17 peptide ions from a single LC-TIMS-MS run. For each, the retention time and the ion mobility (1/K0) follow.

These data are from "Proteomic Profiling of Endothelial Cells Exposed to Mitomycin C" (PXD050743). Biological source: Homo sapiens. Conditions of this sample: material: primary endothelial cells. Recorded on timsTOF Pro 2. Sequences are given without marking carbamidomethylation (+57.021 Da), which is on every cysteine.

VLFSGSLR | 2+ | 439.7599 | 28.3 min | 0.778
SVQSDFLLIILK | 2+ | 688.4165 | 62.0 min | 1.018
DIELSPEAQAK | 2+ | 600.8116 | 20.3 min | 0.907
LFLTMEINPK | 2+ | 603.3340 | 47.2 min | 0.947
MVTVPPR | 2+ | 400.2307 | 15.0 min | 0.734
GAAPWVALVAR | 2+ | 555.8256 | 48.2 min | 0.867
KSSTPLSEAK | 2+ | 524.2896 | 7.5 min | 0.880
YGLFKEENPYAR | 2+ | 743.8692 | 25.0 min | 1.019
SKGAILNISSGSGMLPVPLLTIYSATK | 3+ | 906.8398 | 61.3 min | 1.010
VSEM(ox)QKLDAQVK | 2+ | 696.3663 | 10.4 min | 1.016
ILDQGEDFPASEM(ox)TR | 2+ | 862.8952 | 23.7 min | 1.061
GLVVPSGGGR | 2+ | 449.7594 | 15.8 min | 0.774
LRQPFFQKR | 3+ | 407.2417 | 14.1 min | 0.739
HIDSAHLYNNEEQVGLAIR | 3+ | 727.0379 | 29.1 min | 0.924
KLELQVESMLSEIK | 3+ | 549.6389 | 51.9 min | 0.831
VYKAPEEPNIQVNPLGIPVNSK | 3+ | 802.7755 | 43.3 min | 0.999
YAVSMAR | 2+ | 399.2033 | 12.9 min | 0.761